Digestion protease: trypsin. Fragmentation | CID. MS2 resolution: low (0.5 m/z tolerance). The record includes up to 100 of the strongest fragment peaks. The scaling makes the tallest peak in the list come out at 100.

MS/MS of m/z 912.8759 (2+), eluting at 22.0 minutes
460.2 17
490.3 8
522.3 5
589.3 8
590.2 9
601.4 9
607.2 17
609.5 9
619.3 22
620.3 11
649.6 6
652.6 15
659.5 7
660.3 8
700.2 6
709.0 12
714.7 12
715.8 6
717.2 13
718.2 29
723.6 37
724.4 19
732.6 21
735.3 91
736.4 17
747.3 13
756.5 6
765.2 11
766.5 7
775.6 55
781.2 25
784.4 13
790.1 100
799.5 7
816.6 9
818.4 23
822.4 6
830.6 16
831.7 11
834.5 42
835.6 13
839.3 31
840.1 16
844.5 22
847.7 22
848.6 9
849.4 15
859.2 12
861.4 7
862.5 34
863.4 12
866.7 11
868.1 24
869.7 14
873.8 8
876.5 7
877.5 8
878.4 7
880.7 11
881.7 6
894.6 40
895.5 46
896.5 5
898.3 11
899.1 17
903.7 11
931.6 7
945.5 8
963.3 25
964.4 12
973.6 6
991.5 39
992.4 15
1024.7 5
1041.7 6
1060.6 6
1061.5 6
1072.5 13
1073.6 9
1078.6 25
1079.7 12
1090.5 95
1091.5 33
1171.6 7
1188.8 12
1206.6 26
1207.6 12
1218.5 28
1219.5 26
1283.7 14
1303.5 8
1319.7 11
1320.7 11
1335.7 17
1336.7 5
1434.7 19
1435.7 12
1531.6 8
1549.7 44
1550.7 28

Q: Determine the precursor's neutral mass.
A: With 1.00728 as the proton mass, (m/z − 1.00728) × 2 = 1823.737 Da.

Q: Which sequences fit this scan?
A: MDDQEKDEVKTDDQE (prob. 99%)

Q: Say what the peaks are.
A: 790.1 -> y13(2+) | 1090.5 -> b9 | 735.3 -> y6 | 775.6 -> b13(2+) | 1549.7 -> b13 | 834.5 -> y7 | 991.5 -> b8 | 862.5 -> b7 | 1091.5 -> b9 isotope | 1550.7 -> b13 isotope | 1218.5 -> b10 | 1219.5 -> b10 isotope | 1206.6 -> y10 | 1078.6 -> y9 | 619.3 -> b5 | 844.5 -> b7-H2O | 732.6 -> y12(2+) | 1434.7 -> b12 | 736.4 -> y6 isotope | 607.2 -> y5 | 1335.7 -> y11 | 992.4 -> b8 isotope | 747.3 -> b6 | 1072.5 -> b9-H2O | 835.6 -> y7 isotope | 863.4 -> b7 isotope | 1079.7 -> y9 isotope | 1207.6 -> y10 isotope | 1435.7 -> b12 isotope | 620.3 -> b5 isotope | 1320.7 -> b11 isotope | 1319.7 -> b11 | 1073.6 -> b9-H2O isotope | 590.2 -> y5-NH3 | 589.3 -> y5-H2O | 490.3 -> b4 | 1531.6 -> b13-H2O | 945.5 -> y8-H2O | 973.6 -> b8-H2O | 1060.6 -> y9-H2O | 1336.7 -> y11 isotope